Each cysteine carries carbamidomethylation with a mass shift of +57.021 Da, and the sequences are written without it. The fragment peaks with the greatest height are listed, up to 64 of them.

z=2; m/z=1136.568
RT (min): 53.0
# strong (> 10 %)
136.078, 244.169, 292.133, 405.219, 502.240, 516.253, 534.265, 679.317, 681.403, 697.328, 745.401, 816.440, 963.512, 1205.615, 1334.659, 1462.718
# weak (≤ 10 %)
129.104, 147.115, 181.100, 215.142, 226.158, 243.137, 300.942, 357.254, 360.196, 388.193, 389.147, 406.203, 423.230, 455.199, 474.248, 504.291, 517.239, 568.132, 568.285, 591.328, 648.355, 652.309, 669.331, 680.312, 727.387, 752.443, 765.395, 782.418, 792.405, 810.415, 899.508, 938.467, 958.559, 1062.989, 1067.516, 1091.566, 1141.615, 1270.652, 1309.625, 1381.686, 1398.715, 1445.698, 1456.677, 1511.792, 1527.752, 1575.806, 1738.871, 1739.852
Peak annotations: {"147.115": "y1 +K", "244.169": "y2 +P", "357.254": "y3 +L", "504.291": "y4 +M(ox)", "591.328": "y5 +S", "745.401": "y7 +PG", "816.440": "y8 +A", "963.512": "y9 +F", "1091.566": "y10 +Q", "1205.615": "y11 +N", "1334.659": "y12 +E", "1462.718": "y13 +Q", "1575.806": "y14 +I", "1738.871": "y15 +Y", "243.137": "b2 +EL", "406.203": "b3 +Y", "534.265": "b4 +Q", "697.328": "b5 +Y", "810.415": "b6 +I", "938.467": "b7 +Q", "1067.516": "b8 +E", "1309.625": "b10 +NQ", "129.104": "y1-H2O", "226.158": "y2-H2O", "681.403": "y7-CH4SO", "727.387": "y7-H2O", "752.443": "y8-CH4SO", "899.508": "y9-CH4SO", "1141.615": "y11-CH4SO", "1270.652": "y12-CH4SO", "1398.715": "y13-CH4SO", "1445.698": "y13-NH3", "388.193": "b3-H2O", "516.253": "b4-H2O", "517.239": "b4-NH3", "679.317": "b5-H2O", "792.405": "b6-H2O", "215.142": "a2", "669.331": "a5", "782.418": "a6", "292.133": "internal YQ", "405.219": "internal LYQ", "455.199": "internal YQY", "502.240": "internal PGSM(ox)L", "568.285": "internal LYQY", "136.078": "immonium Y"}
Peptide candidates:
1. ELYQYIQENQFAPGSM(ox)LPK | 0.99
PTMs: oxidation on M16 | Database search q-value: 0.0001 | Source protein: Carbamate kinase (arcC, A0AAW9JQ06) | Location: 257-275 | Species: Carnobacterium maltaromaticum | Observed mass: 2271.121 Da

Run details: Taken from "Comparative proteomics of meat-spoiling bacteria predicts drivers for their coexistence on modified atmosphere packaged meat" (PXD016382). Protease for the digest: trypsin. The fragmentation method was HCD, and the measurements were made on Q Exactive HF-X.